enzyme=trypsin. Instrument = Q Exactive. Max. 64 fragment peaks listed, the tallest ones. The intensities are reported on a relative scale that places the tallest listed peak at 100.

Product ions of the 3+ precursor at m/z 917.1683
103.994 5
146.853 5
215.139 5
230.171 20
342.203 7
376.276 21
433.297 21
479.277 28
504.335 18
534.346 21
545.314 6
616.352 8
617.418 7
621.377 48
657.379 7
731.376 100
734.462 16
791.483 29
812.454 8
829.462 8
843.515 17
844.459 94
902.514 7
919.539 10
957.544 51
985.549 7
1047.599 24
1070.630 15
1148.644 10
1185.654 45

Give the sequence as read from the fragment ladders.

The neutral mass of the precursor (m/z 917.1683, 3+) is 2748.483 Da.

y-ion series, C-terminus onward, starting at 19.018 (water plus a proton):
y1 376.276: +357.258 = K(+229.16)
y2 433.297: +57.021 = G
y3 534.346: +101.049 = T
y4 621.377: +87.031 = S
y5 734.462: +113.085 = L/I
y6 791.483: +57.021 = G
y7 919.539: +128.056 = Q
y ion 1047.599: +128.060 = a gap (could be Q, or A + G, in either order)
y ion 1148.644: +101.045 = T
Gap from the last y ion to MH+: 1600.85 = unidentified residues

Start at 1.007 (a proton) and follow the b series from the N-terminus:
b ion 545.314: +544.307 = unidentified residues
b ion 616.352: +71.038 = A
b ion 731.376: +115.024 = D
b ion 844.459: +113.083 = L/I
b ion 957.544: +113.085 = L/I
b ion 1070.630: +113.086 = L/I
b ion 1185.654: +115.024 = D

The complement of y 1148.644 lies 416.20 from b 1185.654: unidentified residues

Sequence with mass gaps: (544.307 Da)ADLLLD(416.20 Da)T(128.060 Da)QGLSTGK[TMT6plex]. Mass does not tell L from I, so L stands for either.

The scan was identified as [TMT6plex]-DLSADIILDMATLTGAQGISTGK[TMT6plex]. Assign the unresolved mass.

544.307: [TMT6plex]-DLS, 544.306 by calculation
416.20: MATL, 416.209 by calculation
128.060: GA, 128.059 by calculation
Calculated mass 2748.498 Da; observed 2748.483 Da.

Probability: 99%
Ions assigned: 731.376 = b5; 844.459 = b6; 957.544 = b7; 621.377 = y4; 1185.654 = b9; 791.483 = y6; 1047.599 = y9; 433.297 = y2; 376.276 = y1; 534.346 = y3; 230.171 = cleaved tag; 734.462 = y5; 1070.630 = b8; 919.539 = y7; 1148.644 = y10; 616.352 = b4; 902.514 = y7-NH3; 342.203 = int DII; 545.314 = b3; 215.139 = int TL
Another precursor seems to contribute: [TMT6plex]-VDGGVATVGISNFAQEALGDVVYC[Carbamidomethyl]GLPEIGAK[TMT6plex] (4+, m/z 916.98): 504.335 = y3; 617.418 = y4; 657.379 = b5; 829.462 = b7; 843.515 = y6; 985.549 = b9